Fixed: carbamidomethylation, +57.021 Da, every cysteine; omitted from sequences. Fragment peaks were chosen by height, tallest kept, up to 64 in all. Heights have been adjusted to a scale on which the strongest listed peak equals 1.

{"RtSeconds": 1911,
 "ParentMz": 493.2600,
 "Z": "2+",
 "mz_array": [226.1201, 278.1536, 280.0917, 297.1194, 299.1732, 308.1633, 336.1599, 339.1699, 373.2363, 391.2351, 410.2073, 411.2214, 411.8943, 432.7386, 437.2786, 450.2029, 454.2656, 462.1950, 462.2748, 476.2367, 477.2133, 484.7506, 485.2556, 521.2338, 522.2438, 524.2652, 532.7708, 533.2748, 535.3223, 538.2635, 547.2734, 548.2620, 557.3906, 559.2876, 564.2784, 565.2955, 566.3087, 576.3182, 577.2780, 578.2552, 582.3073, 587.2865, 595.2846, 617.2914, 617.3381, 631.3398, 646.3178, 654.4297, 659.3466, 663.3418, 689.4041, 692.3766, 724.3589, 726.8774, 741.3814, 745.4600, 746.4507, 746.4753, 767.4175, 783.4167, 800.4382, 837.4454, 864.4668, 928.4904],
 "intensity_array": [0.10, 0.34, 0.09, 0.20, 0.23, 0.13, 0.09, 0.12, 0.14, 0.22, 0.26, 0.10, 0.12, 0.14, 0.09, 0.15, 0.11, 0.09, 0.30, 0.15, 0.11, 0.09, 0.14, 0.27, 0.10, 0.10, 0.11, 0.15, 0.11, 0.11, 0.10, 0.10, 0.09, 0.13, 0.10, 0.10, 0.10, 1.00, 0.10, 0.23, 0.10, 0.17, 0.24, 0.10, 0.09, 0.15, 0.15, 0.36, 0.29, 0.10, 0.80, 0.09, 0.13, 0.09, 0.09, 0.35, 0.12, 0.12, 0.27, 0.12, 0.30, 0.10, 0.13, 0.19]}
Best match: GE[Dehydrated]QLNALMK
Match probability: 0.85
Modifications: dehydration on E2; Molecular formula: C42H72N12O13S; Monoisotopic mass: 984.5063 Da; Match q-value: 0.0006; Observed mass: 984.505 Da; Residues whose order the peaks leave open: E2-Q3, M8-K9
Peaks accounted for: y2 278.15, y3 391.24, y4 462.27, y5 576.32, y6 689.40, y8 928.49, b3 297.12, b4 410.21, b6 595.28, y5-NH3 559.29, y7-NH3 800.44, b3-NH3 280.09, b6-H2O 577.28, b6-NH3 578.26, precursor-NH3²⁺ 484.75, int(LNA) 299.17

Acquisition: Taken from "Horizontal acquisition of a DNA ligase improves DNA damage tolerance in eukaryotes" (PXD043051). Species sampled: Adineta vaga. Sample details: material: whole animal soluble protein extract. The digesting enzyme was trypsin. Instrument = timsTOF Pro.